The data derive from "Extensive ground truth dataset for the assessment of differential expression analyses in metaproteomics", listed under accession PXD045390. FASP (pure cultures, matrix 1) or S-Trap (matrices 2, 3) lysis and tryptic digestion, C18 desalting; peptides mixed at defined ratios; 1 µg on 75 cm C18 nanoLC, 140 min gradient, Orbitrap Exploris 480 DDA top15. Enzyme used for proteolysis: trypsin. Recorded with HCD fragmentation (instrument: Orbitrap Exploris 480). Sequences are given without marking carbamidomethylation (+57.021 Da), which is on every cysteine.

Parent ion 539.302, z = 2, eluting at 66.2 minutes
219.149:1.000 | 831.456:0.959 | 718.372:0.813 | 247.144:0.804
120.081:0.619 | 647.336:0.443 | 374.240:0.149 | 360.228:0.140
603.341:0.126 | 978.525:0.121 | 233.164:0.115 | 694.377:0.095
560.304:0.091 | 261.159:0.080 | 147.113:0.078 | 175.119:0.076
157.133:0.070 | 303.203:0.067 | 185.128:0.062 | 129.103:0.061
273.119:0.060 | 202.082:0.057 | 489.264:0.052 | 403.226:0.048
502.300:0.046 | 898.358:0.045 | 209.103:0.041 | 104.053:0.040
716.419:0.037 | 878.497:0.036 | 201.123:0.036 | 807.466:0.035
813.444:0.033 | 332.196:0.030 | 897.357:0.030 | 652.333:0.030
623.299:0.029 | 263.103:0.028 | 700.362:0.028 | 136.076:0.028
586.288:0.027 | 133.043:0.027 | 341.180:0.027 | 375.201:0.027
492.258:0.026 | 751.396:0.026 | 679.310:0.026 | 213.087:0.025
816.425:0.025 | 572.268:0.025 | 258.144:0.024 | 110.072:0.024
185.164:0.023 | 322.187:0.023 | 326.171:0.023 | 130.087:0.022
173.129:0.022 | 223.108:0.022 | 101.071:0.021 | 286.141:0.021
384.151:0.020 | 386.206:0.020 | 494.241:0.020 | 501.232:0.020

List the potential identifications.
1. VFLASADAGVK | very high

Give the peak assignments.
120.081: F immonium | 129.103: y1-18 | 130.087: y1-17 | 147.113: y1 | 157.133: int(LA-28) | 185.128: int(LA) | 219.149: a2 | 233.164: int(FL-28) | 247.144: b2 | 261.159: int(FL) | 303.203: y3 | 332.196: int(FLA) | 360.228: b3 | 374.240: y4 | 489.264: y5 | 560.304: y6 | 647.336: y7 | 700.362: y8-18 | 718.372: y8 | 813.444: y9-18 | 831.456: y9 | 978.525: y10
Likely interfering peptide: SNAIFLSEAK, 2+, precursor 540.29. Ions: 202.082: b2 | 273.119: b3 | 386.206: b4 | 694.377: y6 | 807.466: y7 | 878.497: y8